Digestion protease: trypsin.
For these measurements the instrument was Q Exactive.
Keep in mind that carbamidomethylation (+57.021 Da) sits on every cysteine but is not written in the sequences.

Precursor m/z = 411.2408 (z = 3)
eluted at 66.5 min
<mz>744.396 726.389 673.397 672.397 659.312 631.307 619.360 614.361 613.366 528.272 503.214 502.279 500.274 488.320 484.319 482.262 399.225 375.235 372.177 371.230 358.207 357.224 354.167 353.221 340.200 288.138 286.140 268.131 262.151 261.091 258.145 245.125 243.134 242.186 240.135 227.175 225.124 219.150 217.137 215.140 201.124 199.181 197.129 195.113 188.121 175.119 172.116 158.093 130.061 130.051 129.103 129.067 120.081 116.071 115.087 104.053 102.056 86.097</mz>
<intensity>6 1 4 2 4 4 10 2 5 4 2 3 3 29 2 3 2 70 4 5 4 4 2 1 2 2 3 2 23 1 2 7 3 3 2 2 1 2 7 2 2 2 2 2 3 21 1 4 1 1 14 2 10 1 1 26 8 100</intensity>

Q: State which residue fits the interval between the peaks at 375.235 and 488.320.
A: For a gap of 113.085, the match is leucine or isoleucine (L/I), with residue mass 113.084.

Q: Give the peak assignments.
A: 86.10 = immonium L/I, 375.24 = y3, 488.32 = y4, 104.05 = immonium M, 262.15 = y2, 175.12 = y1, 619.36 = y5, 102.06 = immonium E, 245.13 = y2-NH3, 744.40 = b6, 371.23 = b3, 357.22 = y3-H2O, 372.18 = internal ELE, 158.09 = y1-NH3, 358.21 = y3-NH3, 500.27 = internal KELE, 242.19 = b2, 188.12 = y3++, 243.13 = internal EL, 199.18 = internal IL-CO, 201.12 = internal LS, 240.14 = internal KE-H2O, 484.32 = b4, 215.14 = internal EL-CO, 354.17 = internal ELE-H2O, 227.18 = internal IL, 258.15 = internal KE, 503.21 = internal ELEM, 261.09 = internal EM, 726.39 = b6-H2O, 353.22 = b3-H2O, 225.12 = internal EL-H2O

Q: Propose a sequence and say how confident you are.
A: IKELEMILSR (0.98)

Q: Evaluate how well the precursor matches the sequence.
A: The calculated value is m/z 411.2408, and the resulting error is 0.0 ppm.

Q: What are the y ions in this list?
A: y1, y2, y3, y4 and y5.